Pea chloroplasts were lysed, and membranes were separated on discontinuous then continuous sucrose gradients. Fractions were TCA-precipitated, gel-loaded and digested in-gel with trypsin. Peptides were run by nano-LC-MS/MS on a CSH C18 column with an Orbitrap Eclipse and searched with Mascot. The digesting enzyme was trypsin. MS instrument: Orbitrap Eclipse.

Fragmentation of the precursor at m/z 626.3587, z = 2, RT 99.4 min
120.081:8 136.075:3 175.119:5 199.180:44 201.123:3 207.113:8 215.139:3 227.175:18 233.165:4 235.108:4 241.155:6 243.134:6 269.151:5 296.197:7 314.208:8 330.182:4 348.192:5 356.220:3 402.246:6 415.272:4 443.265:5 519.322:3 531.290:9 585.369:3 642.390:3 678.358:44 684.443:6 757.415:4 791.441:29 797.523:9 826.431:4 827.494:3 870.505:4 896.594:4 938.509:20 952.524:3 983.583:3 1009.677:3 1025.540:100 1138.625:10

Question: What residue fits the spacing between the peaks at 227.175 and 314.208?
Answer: The difference is 87.033, which corresponds to serine (S), residue mass 87.032.

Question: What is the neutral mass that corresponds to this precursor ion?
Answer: 1250.703 Da [(m/z − 1.00728) × 2].

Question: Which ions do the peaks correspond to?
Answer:
1025.540: y8
678.358: y5
199.180: a2
791.441: y6
938.509: y7
227.175: b2
1138.625: y9
531.290: y4
120.081: imm(F)
207.113: int SF-CO
314.208: b3
296.197: b3-H2O
402.246: y3
175.119: y1
348.192: int LSF
443.265: b4-H2O
235.108: int SF
330.182: int LSF-H2O
201.123: int LS

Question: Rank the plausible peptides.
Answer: ILSFIFENLR
Match confidence: high
Competing matches: none close

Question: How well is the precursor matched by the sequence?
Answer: The m/z should be 626.3584 in theory, so the error is +0.4 ppm.

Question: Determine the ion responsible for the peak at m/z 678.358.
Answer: The ion y5 gives the peak at m/z 678.358; it corresponds to the last 5 residues (FENLR), charge 1+.

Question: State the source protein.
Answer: Uncharacterized protein (KIW84_070139, A0A9D4ZU21, Pisum sativum), residues 186 to 195.